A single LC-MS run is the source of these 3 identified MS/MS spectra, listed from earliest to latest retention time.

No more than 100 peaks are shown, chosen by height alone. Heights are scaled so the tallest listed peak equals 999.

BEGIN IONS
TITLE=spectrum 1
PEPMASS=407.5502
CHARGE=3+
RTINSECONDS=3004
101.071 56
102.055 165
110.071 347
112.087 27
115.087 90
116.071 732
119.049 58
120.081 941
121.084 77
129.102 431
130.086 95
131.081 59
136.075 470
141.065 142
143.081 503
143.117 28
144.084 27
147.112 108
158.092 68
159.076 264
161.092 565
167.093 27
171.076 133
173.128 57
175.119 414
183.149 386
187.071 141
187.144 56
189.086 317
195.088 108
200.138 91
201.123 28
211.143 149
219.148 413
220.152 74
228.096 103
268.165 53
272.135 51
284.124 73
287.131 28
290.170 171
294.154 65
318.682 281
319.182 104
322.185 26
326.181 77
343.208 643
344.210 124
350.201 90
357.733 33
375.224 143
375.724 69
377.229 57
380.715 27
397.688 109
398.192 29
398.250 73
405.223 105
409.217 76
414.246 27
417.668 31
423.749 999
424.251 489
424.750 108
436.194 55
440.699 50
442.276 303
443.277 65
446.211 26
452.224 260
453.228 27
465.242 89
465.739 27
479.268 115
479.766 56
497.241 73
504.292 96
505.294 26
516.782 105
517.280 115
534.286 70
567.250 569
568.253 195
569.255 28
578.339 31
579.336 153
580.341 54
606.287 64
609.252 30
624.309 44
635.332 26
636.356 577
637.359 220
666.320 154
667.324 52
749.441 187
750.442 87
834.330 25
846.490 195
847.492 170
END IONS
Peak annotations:
* 175.119 = y1 +R
* 343.208 = y3 +PA
* 442.276 = y4 +V
* 579.336 = y5 +H
* 290.170 = y5^2+
* 636.356 = y6 +G
* 318.682 = y6^2+
* 749.441 = y7 +L
* 375.224 = y7^2+
* 846.490 = y8 +P
* 423.749 = y8^2+
* 516.782 = y10^2+ +GE
* 189.086 = b2 +ST
* 158.092 = y1-NH3
* 326.181 = y3-NH3
* 479.268 = y9-H2O^2+
* 171.076 = b2-H2O
* 228.096 = b3-H2O
* 161.092 = a2
* 131.081 = internal TG-CO
* 141.065 = internal TG-H2O
* 159.076 = internal TG
* 167.093 = internal GH-CO
* 183.149 = internal PL-CO
* 187.071 = internal GE
* 195.088 = internal GH
* 211.143 = internal PL
* 268.165 = internal PLG
* 284.124 = internal GEP
* 294.154 = internal GHV
* 405.223 = internal PLGH
* 504.292 = internal PLGHV
* 102.055 = imm. E
* 110.071 = imm. H
* 112.087 = imm. R-NH3
* 319.182 = y6^2+ 13C
* 344.210 = y3 13C
* 375.724 = y7^2+ 13C
* 424.251 = y8^2+ 13C
* 424.750 = y8^2+ 13C2
* 443.277 = y4 13C
* 479.766 = y9-H2O^2+ 13C
* 505.294 = internal PLGHV 13C
* 517.280 = y10^2+ 13C
* 580.341 = y5 13C
* 637.359 = y6 13C
* 750.442 = y7 13C
* 847.492 = y8 13C
Call: STGEPLGHVPAR
Conf.: 99%
Mods: none
Chemical formula: C52H85N17O17

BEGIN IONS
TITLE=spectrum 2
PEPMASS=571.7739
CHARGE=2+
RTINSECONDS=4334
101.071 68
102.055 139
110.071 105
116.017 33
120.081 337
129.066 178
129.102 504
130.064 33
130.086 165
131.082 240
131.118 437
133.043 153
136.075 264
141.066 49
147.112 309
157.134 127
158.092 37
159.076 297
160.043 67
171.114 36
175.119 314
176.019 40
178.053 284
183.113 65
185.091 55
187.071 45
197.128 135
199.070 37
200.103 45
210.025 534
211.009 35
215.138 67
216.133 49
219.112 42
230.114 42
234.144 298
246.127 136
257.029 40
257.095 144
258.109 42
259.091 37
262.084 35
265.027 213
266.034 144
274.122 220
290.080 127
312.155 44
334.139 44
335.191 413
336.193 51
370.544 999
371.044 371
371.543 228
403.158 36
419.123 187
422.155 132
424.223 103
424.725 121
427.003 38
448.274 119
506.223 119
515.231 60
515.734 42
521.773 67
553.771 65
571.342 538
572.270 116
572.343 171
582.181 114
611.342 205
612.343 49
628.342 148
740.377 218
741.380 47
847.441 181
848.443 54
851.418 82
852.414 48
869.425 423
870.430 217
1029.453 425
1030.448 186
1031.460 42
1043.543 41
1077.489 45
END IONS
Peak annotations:
* 147.112 = y1 +K
* 234.144 = y2 +S
* 335.191 = y3 +T
* 448.274 = y4 +I
* 611.342 = y5 +Y
* 740.377 = y6 +E
* 869.425 = y7 +E
* 1029.453 = y8 +C(+57.02)
* 515.231 = y8^2+
* 274.122 = b2 +IC(+57.02)
* 403.158 = b3 +E
* 129.102 = y1-H2O
* 130.086 = y1-NH3
* 216.133 = y2-H2O
* 851.418 = y7-H2O
* 506.223 = y8-H2O^2+
* 246.127 = a2
* 419.123 = internal C(+57.02)EE
* 422.155 = internal EEY
* 582.181 = internal C(+57.02)EEY
* 102.055 = imm. E
* 133.043 = imm. C(cam)
* 136.075 = imm. Y
* 336.193 = y3 13C
* 515.734 = y8^2+ 13C
* 612.343 = y5 13C
* 741.380 = y6 13C
* 852.414 = y7-H2O 13C
* 870.430 = y7 13C
* 1030.448 = y8 13C
* 1031.460 = y8 13C2
Call: IC(+57.02)EEYITSK
Conf.: 99%
Mods: carbamidomethylation on C2
Chemical formula: C49H79N11O18S
Protein: Protein unc-45 homolog B (Unc45b, Q8CGY6)

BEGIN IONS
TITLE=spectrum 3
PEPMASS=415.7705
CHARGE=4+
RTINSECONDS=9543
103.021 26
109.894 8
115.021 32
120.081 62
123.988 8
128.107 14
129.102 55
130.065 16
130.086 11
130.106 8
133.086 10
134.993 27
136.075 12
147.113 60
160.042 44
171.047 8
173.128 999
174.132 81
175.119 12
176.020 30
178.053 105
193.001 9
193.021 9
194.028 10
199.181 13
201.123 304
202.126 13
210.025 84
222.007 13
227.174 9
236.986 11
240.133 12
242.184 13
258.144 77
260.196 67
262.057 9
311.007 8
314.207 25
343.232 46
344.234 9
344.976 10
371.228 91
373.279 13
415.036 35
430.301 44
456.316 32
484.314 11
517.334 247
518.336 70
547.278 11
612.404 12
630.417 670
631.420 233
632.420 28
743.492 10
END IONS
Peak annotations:
* 147.113 = y1 +K
* 343.232 = y3 +PV
* 456.316 = y4 +I
* 630.417 = y11^2+
* 201.123 = b2 +TV
* 129.102 = y1-H2O
* 130.086 = y1-NH3
* 173.128 = a2
* 199.181 = internal LI-CO
* 227.174 = internal LI
* 242.184 = internal IK
* 130.106 = y1-H2O 13C
* 174.132 = a2 13C
* 202.126 = b2 13C
* 344.234 = y3 13C
Call: TVSIKVRHIGLIPVK
Conf.: 90%
Mods: none
Chemical formula: C77H138N22O18

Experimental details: The study covers Homo sapiens and Mus musculus. The sample: material: heart; time: neonatal (postnatal day 1); extract: mitochondria-enriched protein extract. The proteins had been digested by trypsin. Spectra were acquired on Q Exactive.